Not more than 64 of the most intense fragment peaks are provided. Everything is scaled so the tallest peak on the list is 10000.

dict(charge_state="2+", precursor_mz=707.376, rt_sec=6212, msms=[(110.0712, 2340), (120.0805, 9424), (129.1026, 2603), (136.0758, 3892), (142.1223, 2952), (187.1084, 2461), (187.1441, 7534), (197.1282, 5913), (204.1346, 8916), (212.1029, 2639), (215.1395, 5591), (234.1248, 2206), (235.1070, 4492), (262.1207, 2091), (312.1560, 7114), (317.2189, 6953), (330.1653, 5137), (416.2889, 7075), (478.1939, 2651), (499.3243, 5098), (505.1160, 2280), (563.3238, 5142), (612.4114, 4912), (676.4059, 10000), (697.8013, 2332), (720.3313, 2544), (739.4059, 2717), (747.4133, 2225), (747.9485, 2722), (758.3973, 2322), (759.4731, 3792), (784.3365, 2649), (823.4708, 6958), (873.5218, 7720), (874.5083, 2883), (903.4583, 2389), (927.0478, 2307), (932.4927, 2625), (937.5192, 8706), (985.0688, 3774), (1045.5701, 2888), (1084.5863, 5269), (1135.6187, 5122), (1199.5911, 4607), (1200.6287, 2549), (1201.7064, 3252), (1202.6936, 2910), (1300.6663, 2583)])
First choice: LTDFNFLM[Oxidation]VLGK, 0.99
Intensity explained: 69%
Bond coverage: 10 of 11
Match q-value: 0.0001
Neutral mass: 1412.737 Da
Fragment matches: 120.0805 F immonium | 129.1026 y(1)-H2O | 187.1084 y(2)-NH3 | 187.1441 a(2) | 197.1282 b(2)-H2O | 204.1346 y(2) | 215.1395 b(2) | 234.1248 int FN-CO | 262.1207 int FN | 312.1560 b(3)-H2O | 317.2189 y(3) | 330.1653 b(3) | 416.2889 y(4) | 478.1939 int TDFN | 499.3243 y(5)-CH4SO | 563.3238 y(5) | 612.4114 y(6)-CH4SO | 676.4059 y(6) | 720.3313 b(6)-H2O | 759.4731 y(7)-CH4SO | 823.4708 y(7) | 873.5218 y(8)-CH4SO | 937.5192 y(8) | 1084.5863 y(9) | 1135.6187 y(10)-CH4SO | 1300.6663 y(11)

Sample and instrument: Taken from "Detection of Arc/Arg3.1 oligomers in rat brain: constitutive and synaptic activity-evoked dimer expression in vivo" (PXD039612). In terms of species, the sample is from Rattus norvegicus. The peptides come from proteins digested with trypsin. Setup: Orbitrap Exploris 480, HCD.